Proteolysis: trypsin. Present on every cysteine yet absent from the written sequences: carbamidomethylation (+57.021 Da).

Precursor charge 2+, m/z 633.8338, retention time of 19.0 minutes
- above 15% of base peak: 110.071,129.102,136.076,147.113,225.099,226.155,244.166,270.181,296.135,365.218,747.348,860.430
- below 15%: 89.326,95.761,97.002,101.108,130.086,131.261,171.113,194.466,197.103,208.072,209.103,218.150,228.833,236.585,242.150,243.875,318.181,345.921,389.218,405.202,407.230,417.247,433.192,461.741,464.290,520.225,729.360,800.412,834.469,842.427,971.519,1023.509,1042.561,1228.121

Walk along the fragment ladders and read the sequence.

Charge 2+ and m/z 633.8338 put the neutral mass of the precursor at 1265.653 Da.

The y series goes from the C-terminus, and its starting value is water plus a proton (19.018):
y1 147.113: +128.095 = K
y2 244.166: +97.053 = P
y3 407.230: +163.064 = Y
y ion 834.469: +427.239 = an unresolved gap
y ion 971.519: +137.050 = H
y ion 1042.561: +71.042 = A
Final y -> MH+: 224.10 = tentatively H + S, order unknown

b series (read from the N-terminus; start 1.007, a proton):
b2 225.099: +224.092 = tentatively H + S, order unknown
b3 296.135: +71.036 = A
b4 433.192: +137.057 = H
b5 520.225: +87.033 = S
b7 747.348: +227.123 = tentatively A + R, or L/I + N, or Q + V, order unknown
b8 860.430: +113.082 = L/I
b9 1023.509: +163.079 = Y
Delta (MH+ - H2O - last b): 225.14 = tentatively K + P, order unknown

The steps fix [gap 224.092]AHS[gap 227.123]LYPK, where a mass stands for residues that they leave open. Leu and Ile weigh the same, so both are written L.

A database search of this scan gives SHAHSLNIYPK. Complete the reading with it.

Gap 224.092 -> SH (224.091)
Gap 227.123 -> LN (227.127)
Peptide mass: 1265.652 Da (calculated).

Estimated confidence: 99%
Ions assigned: imm(K) (101.108), imm(H) (110.071), y1-H2O (129.102), y1-NH3 (130.086), imm(Y) (136.076), y1 (147.113), a2 (197.103), HA internal (209.103), b2 (225.099), y2-H2O (226.155), y2 (244.166), b3 (296.135), y3-H2O (389.218), a4 (405.202), y3 (407.230), b4 (433.192), b5 (520.225), b7 (747.348), y7 (834.469), b8-H2O (842.427), b8 (860.430), y8 (971.519), b9 (1023.509), y9 (1042.561)